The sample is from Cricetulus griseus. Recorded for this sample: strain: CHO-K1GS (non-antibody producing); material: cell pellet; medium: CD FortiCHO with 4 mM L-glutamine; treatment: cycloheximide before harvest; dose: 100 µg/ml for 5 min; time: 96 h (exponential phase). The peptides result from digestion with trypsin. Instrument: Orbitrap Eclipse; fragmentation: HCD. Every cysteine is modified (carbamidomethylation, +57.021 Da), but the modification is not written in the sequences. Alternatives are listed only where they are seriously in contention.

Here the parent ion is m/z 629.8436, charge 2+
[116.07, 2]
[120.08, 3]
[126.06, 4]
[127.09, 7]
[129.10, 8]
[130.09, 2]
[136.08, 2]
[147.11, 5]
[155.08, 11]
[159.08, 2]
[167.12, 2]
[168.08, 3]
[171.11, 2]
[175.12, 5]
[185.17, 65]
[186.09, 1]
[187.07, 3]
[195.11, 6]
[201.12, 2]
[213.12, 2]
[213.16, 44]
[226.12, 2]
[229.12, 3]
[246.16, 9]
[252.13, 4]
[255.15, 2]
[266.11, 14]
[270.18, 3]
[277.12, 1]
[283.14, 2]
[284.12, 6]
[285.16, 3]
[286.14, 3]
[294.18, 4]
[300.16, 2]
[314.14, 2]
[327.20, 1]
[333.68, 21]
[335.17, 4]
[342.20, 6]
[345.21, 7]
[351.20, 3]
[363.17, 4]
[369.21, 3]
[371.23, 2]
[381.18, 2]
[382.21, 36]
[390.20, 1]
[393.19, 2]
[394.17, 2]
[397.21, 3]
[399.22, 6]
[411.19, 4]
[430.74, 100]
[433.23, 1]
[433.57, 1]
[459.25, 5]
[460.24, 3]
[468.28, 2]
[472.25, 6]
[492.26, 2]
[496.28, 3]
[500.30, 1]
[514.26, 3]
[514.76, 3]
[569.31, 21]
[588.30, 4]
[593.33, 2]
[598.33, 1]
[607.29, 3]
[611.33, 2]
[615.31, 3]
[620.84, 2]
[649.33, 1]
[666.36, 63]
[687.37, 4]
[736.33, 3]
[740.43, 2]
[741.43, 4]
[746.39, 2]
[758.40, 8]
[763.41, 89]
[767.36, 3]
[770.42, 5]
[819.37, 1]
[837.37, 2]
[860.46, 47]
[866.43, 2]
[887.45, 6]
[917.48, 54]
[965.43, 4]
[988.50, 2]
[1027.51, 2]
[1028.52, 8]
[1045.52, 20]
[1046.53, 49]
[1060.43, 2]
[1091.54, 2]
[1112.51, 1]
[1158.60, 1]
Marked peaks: [(175.12, "y1 +R"), (246.16, "y2 +A"), (472.25, "y4 +PE"), (569.31, "y5 +P"), (666.36, "y6 +P"), (333.68, "y6²⁺"), (763.41, "y7 +P"), (382.21, "y7²⁺"), (860.46, "y8 +P"), (430.74, "y8²⁺"), (917.48, "y9 +G"), (459.25, "y9²⁺"), (1046.53, "y10 +E"), (213.16, "b2 +LV"), (342.20, "b3 +E"), (399.22, "b4 +G"), (496.28, "b5 +P"), (593.33, "b6 +P"), (649.33, "y6-NH3"), (746.39, "y7-NH3"), (1028.52, "y10-H2O"), (514.76, "y10-H2O²⁺"), (185.17, "a2"), (468.28, "a5"), (620.84, "precursor-H2O²⁺"), (127.09, "internal-GP-CO"), (155.08, "internal-GP"), (159.08, "internal-EG-CO"), (167.12, "internal-PP-CO"), (187.07, "internal-EG"), (195.11, "internal-PP"), (201.12, "internal-VE-CO"), (229.12, "internal-VE"), (252.13, "internal-GPP"), (266.11, "internal-EGP-H2O"), (284.12, "internal-EGP"), (286.14, "internal-VEG"), (381.18, "internal-EGPP"), (615.31, "internal-PPPPPE")]
Candidate sequences: {"LVEGPPPPPEAR": "99%"}
Theoretical neutral mass: 1257.6717 Da; Precursor mass error: +0.7 ppm; Explained intensity: 79%; Backbone bonds with an ion: 9 of 11; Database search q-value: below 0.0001; Observed mass: 1257.673 Da; Order taken from the database: L1-V2, P9-E10
Looks chimeric with: VLGTEAVQDPTK, charge 2, m/z 629.34; its peaks: y1 147.11, b3 270.18, y3 345.21, b4 371.23, y4 460.24, y5 588.30, y6 687.37, y7 758.40, y8 887.45, y9 988.50, y10 1045.52, y11 1158.60